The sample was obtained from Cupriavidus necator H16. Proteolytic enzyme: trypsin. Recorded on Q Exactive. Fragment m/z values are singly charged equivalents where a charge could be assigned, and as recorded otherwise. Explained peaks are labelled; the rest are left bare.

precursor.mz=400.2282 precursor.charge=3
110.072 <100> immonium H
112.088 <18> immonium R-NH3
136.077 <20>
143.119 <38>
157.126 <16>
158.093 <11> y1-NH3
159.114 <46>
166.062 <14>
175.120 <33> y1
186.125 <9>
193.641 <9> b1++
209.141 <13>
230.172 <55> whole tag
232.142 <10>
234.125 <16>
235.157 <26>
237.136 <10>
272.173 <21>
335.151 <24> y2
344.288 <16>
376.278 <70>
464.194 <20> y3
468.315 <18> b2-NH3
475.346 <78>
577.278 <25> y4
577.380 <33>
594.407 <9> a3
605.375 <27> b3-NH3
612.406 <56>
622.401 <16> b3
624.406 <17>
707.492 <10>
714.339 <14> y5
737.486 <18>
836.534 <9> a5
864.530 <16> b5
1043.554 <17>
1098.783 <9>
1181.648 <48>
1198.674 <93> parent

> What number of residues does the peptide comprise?
Residues: 7.

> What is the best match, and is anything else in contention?
(+229.16)-RVHIEC(+57.02)R - confident, 99%

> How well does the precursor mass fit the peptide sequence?
Calculated m/z 400.2274 implies an error of +2.0 ppm.

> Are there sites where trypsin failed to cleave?
The enzyme failed to cut after R1, giving a count of 1.

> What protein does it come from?
Large ribosomal subunit protein uL2 (rplB, Q0K622), residues 184 to 190.

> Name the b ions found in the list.
b1, b3 and b5.